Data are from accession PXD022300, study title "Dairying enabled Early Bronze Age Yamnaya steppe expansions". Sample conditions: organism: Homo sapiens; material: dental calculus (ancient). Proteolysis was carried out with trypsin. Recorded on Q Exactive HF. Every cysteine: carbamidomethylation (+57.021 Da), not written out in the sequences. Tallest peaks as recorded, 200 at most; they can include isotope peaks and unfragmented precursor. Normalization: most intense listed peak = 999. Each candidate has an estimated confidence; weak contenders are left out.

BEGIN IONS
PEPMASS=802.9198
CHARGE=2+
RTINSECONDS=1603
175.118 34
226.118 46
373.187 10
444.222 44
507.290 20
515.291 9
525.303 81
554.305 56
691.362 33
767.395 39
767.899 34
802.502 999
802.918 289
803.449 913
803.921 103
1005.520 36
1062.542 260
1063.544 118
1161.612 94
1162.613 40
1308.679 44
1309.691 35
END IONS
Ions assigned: 175.118: y1 +R; 554.305: y5; 691.362: y6 +H; 1005.520: y10; 1062.542: y11 +G; 1161.612: y12 +V; 1308.679: y13 +F; 767.395: y15²⁺ +PQ; 444.222: b4; 802.918: p²⁺; 226.118: int PQ; 373.187: int PQF; 767.899: y15²⁺ M+1; 1063.544: y11 M+1; 1162.613: y12 M+1; 1309.691: y13 M+1
Match: APQFVGGGTVHGPQPR - 99%
Modified residues: none
Theoretical neutral mass: 1603.8219 Da
Mass error: +1.9 ppm
Intensity explained: 36%
Cleavages seen: 8 of 15
Order not shown by the fragments: P2-Q3, G7-V10, G12-P15